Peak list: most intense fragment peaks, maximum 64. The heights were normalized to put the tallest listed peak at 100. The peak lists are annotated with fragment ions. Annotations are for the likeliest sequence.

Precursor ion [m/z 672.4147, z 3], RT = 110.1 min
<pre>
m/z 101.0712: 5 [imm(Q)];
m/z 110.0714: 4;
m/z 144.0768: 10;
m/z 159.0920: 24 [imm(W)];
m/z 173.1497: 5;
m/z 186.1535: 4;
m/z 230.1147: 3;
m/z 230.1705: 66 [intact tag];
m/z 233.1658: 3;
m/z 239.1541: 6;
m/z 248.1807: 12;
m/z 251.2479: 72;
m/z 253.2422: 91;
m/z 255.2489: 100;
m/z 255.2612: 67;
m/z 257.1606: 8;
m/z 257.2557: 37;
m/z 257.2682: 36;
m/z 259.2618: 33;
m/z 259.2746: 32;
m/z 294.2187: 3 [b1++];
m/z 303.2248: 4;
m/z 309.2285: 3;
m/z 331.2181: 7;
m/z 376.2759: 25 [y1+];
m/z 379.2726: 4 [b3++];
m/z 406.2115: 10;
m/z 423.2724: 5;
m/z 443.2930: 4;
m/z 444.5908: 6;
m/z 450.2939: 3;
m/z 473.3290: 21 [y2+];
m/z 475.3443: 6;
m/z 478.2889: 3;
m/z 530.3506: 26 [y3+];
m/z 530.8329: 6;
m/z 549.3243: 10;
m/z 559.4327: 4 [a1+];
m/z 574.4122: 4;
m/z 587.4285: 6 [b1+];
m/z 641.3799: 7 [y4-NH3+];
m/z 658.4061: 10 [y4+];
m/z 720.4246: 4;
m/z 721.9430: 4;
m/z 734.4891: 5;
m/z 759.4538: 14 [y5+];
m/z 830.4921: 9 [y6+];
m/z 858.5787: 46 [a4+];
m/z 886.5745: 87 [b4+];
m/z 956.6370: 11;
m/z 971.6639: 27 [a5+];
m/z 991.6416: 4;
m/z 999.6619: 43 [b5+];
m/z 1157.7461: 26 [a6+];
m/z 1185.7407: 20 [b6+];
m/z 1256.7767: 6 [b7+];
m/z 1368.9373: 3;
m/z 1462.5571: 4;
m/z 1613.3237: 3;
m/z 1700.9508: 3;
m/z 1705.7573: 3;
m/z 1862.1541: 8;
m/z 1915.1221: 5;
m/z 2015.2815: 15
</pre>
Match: (tmt)-K(tmt)LGELWATQGPK(tmt), 99%
Modifications: a TMT 6/10/11-plex tag on the N-terminus, a TMT 6/10/11-plex tag on K1 and a TMT 6/10/11-plex tag on K12
Calculated mass: 2014.2184 Da
Error: +1.9 ppm
Matched intensity: 42%
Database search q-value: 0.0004
Protein: High mobility group protein B2 (A0A3Q2DWK4)

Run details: Species of origin: Cyprinodon variegatus. Experimental condition: run type: fraction series; material: liver; sex: male; TMT mix: 5 ethinyl estradiol 100 ng/L pools and 5 solvent control (DMSO) pools; time: 7 days exposure. Enzyme: trypsin. What were the spectra measured on? LTQ Orbitrap Elite.